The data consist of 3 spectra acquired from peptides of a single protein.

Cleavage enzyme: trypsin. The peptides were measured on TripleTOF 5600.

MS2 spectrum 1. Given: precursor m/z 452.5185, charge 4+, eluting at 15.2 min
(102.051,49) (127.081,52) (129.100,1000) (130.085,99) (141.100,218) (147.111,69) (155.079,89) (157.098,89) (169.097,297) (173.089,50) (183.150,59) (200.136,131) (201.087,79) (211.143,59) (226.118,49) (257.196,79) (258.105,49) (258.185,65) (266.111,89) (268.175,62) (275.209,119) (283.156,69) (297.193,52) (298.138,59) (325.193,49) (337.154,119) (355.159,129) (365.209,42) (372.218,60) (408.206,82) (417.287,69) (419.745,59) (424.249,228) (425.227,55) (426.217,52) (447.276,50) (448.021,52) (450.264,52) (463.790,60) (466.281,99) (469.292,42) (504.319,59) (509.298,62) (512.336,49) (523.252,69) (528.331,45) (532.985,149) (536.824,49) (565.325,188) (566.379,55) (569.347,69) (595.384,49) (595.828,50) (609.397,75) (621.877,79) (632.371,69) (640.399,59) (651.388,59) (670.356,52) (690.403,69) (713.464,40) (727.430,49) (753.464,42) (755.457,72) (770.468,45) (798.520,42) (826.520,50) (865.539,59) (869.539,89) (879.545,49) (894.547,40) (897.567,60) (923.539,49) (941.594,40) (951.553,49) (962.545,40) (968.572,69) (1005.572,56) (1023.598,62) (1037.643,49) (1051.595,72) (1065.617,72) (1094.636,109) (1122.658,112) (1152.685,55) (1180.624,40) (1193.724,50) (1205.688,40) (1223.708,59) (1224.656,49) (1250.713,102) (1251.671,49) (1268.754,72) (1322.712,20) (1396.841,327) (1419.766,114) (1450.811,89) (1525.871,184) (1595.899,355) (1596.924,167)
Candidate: LPAEGPAVKRGVGASAAKK
Confidence: 99%
Peaks accounted for:
  129.100 y1-H2O
  130.085 y1-NH3
  147.111 y1
  183.150 a2
  211.143 b2
  226.118 internal GPA
  257.196 y2-H2O
  258.185 y2-NH3
  275.209 y2
  298.138 internal PAE
  355.159 internal PAEG
  417.287 y4
  424.249 y18++++
  447.276 y14+++
  448.021 precursor-H2O++++
  466.281 y15+++
  504.319 y5
  509.298 y16+++
  523.252 internal PAEGPA
  532.985 y17+++
  536.824 y11++
  565.325 y18+++
  621.877 y13++
  632.371 y7
  690.403 y15-NH3++
  1396.841 y15
  1525.871 y16
  1596.924 y17

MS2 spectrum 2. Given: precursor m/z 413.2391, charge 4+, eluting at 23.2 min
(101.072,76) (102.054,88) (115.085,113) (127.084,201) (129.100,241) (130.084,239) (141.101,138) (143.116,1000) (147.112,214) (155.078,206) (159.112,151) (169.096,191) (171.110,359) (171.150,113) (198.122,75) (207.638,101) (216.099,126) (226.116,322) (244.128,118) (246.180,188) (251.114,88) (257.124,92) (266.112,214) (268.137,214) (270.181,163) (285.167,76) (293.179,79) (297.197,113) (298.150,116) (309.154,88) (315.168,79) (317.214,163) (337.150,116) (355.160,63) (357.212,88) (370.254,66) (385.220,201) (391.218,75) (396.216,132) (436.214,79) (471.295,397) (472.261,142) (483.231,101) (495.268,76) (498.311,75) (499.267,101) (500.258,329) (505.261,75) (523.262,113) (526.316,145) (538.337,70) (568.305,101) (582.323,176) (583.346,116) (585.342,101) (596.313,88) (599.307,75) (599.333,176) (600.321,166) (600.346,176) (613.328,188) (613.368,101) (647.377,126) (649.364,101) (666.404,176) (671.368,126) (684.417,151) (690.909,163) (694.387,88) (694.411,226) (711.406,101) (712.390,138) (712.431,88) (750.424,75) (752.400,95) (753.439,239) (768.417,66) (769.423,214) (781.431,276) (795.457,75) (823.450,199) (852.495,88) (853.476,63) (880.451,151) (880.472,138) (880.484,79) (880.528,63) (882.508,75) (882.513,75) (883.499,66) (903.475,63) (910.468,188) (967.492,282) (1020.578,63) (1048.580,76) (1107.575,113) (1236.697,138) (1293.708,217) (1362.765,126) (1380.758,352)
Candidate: AVVSGAQRLPAEGPAVK
Confidence: 99%
Peaks accounted for:
  101.072 imm Q
  102.054 imm E
  143.116 a2
  147.112 y1
  159.112 y3++
  171.110 b2
  207.638 y4++
  216.099 internal SGA
  226.116 internal GPA
  244.128 internal VSG
  246.180 y2
  257.124 internal GAQ
  270.181 b3
  315.168 internal VSGA
  317.214 y3
  355.160 internal PAEG
  357.212 b4
  385.220 b8++
  396.216 b5-H2O
  471.295 y5
  582.323 y6-H2O
  583.346 y11++
  596.313 b7-NH3
  600.346 y6
  613.328 b7
  647.377 y13++
  671.368 y7
  750.424 y8-H2O
  752.400 b8-NH3
  768.417 y8
  769.423 b8
  781.431 y16-NH3++
  882.513 b9
  1020.578 y10-NH3
  1236.697 y12
  1293.708 y13
  1362.765 y14-H2O
  1380.758 y14

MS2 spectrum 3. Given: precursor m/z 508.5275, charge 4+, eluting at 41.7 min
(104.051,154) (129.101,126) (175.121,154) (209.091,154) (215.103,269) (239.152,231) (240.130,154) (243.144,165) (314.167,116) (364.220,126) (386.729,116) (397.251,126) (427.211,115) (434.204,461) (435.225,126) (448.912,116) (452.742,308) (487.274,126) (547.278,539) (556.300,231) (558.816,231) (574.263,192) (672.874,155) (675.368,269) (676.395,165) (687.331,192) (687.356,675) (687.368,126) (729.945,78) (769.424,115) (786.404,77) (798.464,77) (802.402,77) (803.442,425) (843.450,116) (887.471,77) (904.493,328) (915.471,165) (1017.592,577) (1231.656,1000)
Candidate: MNKAELIDVLTQKLGSDR
Confidence: 99%
Peaks accounted for:
  104.051 imm M
  175.121 y1
  209.091 y4-NH3++
  215.103 internal DV
  243.144 internal NK
  427.211 b4-H2O
  434.204 y4
  452.742 y8++
  547.278 y5
  558.816 y10++
  574.263 b5
  672.874 y12++
  675.368 y6
  687.356 b6
  786.404 y7-NH3
  803.442 y7
  887.471 y8-NH3
  904.493 y8
  915.471 b8
  1231.656 y11

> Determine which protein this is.
DNA-binding protein HupB (hupB, P9WMK7, Mycobacterium tuberculosis).

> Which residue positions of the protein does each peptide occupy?
MNKAELIDVLTQKLGSDR (3-20), AVVSGAQRLPAEGPAVK (89-105), LPAEGPAVKRGVGASAAKK (97-115).

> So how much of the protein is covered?
45 of 216 residues covered (21%).